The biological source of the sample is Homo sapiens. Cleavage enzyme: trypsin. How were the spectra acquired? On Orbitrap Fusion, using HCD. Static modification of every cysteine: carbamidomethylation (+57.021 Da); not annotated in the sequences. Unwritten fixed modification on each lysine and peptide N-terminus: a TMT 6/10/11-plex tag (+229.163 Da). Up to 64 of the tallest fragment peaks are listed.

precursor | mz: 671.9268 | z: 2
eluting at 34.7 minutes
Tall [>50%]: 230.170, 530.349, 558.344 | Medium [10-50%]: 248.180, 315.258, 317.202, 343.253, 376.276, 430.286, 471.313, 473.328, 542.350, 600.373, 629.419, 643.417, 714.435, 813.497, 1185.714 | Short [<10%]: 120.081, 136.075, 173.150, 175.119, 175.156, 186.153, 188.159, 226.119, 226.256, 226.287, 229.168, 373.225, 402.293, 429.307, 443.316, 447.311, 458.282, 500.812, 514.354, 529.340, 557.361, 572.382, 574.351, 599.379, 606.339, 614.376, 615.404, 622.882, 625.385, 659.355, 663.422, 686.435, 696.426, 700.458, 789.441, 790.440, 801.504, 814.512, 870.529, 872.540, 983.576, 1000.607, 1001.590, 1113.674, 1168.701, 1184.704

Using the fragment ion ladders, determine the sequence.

The precursor sits at m/z 671.9268 with charge 2+, so the neutral mass is 1341.839 Da.

From the C-terminus, the y series, with water plus one proton (19.018) as its origin:
y1 376.276: +357.258 = K(+229.16)
y2 473.328: +97.052 = P
y3 530.349: +57.021 = G
y4 629.419: +99.070 = V
y5 700.458: +71.039 = A
y6 801.504: +101.046 = T
y7 872.540: +71.036 = A
y8 1000.607: +128.067 = Q
Remaining mass between the last y ion and MH+: 342.24 = L/I with the terminal +229.16

b series, N-terminal end first, starting from the mass of a proton (1.007):
b1 343.253: +342.246 = L/I with the terminal +229.16
b2 471.313: +128.060 = Q
b3 542.350: +71.037 = A
b5 714.435: +172.085 = a gap that may be A + T (this step gives no order)
b6 813.497: +99.062 = V
b7 870.529: +57.032 = G
The whole peptide (MH+ - H2O) lies 454.31 above the last b ion, matching a gap that may be K(+229.16) + P (this step gives no order)

The matched sequence, LQATAVGPK, has a theoretical mass of 1341.839 Da. Caveat: nothing in these steps tells L from I.

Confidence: secure
Assigned peaks:
  376.276 y1
  473.328 y2
  530.349 y3
  629.419 y4
  700.458 y5
  801.504 y6
  872.540 y7
  1000.607 y8
  343.253 b1
  471.313 b2
  542.350 b3
  714.435 b5
  813.497 b6
  870.529 b7
  983.576 y8-17
  625.385 b4-18
  696.426 b5-18
  315.258 a1
  443.316 a2
  514.354 a3
  686.435 a5
  230.170 tag ion